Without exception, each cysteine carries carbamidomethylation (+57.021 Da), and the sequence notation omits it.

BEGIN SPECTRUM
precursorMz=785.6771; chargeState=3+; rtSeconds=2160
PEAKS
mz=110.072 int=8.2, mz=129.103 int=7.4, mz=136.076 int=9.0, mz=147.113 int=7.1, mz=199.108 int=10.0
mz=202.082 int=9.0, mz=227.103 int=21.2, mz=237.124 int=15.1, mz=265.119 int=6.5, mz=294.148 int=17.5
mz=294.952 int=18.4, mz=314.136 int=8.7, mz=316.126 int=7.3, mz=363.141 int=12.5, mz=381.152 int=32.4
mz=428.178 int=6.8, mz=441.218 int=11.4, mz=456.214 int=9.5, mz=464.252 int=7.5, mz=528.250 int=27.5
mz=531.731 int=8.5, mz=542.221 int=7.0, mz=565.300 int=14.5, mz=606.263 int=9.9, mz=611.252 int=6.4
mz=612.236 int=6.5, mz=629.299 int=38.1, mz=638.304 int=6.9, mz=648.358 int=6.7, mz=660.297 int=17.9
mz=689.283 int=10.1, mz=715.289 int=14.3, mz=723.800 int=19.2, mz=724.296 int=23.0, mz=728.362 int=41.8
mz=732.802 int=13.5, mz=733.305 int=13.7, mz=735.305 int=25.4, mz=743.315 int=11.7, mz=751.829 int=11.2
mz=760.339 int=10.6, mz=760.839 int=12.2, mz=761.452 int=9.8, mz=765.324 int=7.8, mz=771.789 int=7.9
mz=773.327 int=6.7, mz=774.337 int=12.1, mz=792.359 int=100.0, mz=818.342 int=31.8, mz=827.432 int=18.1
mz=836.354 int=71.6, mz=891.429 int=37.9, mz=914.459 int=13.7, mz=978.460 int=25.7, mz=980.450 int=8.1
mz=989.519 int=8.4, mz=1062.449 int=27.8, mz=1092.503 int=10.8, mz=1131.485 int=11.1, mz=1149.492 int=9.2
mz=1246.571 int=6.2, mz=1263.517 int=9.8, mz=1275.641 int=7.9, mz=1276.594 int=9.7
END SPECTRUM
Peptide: NEHPQETPESNNSVYTSFM[Oxidation]K - 99%
Molecular formula: C99H147N27O38S
Calculated mass: 2354.0121 Da
Error: -1.1 ppm
Intensity explained: 81%
Protein: 5'-AMP-activated protein kinase subunit gamma-1 (PRKAG1, P54619)
Organism: Homo sapiens
Observed mass: 2354.009 Da
Stretches of unproven order: N1-H3, P4-Q5, P8-E9, S10-N11
Peak annotations:
| m/z | ion |
|---|---|
| 147.113 | y1 |
| 294.148 | y2 |
| 441.218 | y3 |
| 528.250 | y4 |
| 629.299 | y5 |
| 792.359 | y6 |
| 891.429 | y7 |
| 978.460 | y8 |
| 1092.503 | y9 |
| 760.339 | y13²⁺ |
| 381.152 | b3 |
| 606.263 | b5 |
| 735.305 | b6 |
| 836.354 | b7 |
| 1062.449 | b9 |
| 531.731 | b9²⁺ |
| 1263.517 | b11 |
| 689.283 | b12²⁺ |
| 732.802 | b13²⁺ |
| 129.103 | y1-H2O |
| 464.252 | y4-CH4SO |
| 565.300 | y5-CH4SO |
| 728.362 | y6-CH4SO |
| 827.432 | y7-CH4SO |
| 914.459 | y8-CH4SO |
| 751.829 | y13-NH3²⁺ |
| 363.141 | b3-H2O |
| 818.342 | b7-H2O |
| 723.800 | b13-H2O²⁺ |
| 724.296 | b13-NH3²⁺ |
| 773.327 | b14-H2O²⁺ |
| 199.108 | internal-TP |
| 202.082 | internal-SN |
| 227.103 | internal-PE |
| 237.124 | internal-YT-CO |
| 265.119 | internal-YT |
| 314.136 | internal-PES |
| 316.126 | internal-SNN |
| 428.178 | internal-PESN |
| 542.221 | internal-PESNN |
| 110.072 | imm H |
| 136.076 | imm Y |
| 733.305 | b13²⁺ isotope |
| 760.839 | y13²⁺ isotope |

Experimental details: Sample origin: Homo sapiens. Fragmented using HCD.